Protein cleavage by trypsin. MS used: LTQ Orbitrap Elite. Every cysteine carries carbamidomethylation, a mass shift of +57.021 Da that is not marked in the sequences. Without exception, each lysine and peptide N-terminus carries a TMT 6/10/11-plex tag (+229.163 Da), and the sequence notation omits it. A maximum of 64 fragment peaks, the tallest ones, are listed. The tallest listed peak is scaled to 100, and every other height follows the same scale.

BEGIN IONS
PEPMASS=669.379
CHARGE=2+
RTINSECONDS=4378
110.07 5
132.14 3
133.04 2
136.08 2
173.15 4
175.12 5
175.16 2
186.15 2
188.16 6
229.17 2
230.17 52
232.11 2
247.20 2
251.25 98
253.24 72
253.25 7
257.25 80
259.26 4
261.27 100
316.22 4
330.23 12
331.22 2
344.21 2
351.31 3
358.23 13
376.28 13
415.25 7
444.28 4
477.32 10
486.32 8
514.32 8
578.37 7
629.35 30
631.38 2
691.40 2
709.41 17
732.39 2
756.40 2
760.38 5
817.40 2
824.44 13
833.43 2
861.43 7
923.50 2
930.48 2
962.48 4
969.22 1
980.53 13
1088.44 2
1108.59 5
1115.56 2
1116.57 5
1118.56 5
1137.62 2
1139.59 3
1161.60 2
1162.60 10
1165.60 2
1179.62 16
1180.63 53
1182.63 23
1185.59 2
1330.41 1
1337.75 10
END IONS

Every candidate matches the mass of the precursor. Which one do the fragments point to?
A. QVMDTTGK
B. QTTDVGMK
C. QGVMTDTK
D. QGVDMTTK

Final answer: D, QGVDMTTK.

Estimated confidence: 99%
Labelled peaks: 230.17 (intact tag) | 629.35 (b4) | 709.41 (y4) | 376.28 (y1) | 824.44 (y5) | 358.23 (b1) | 980.53 (y7) | 330.23 (a1) | 1337.75 (precursor) | 477.32 (y2) | 486.32 (a3) | 514.32 (b3) | 415.25 (b2) | 578.37 (y3) | 861.43 (b6) | 760.38 (b5) | 962.48 (b7) | 691.40 (y4-H2O) | 732.39 (a5) | 833.43 (a6)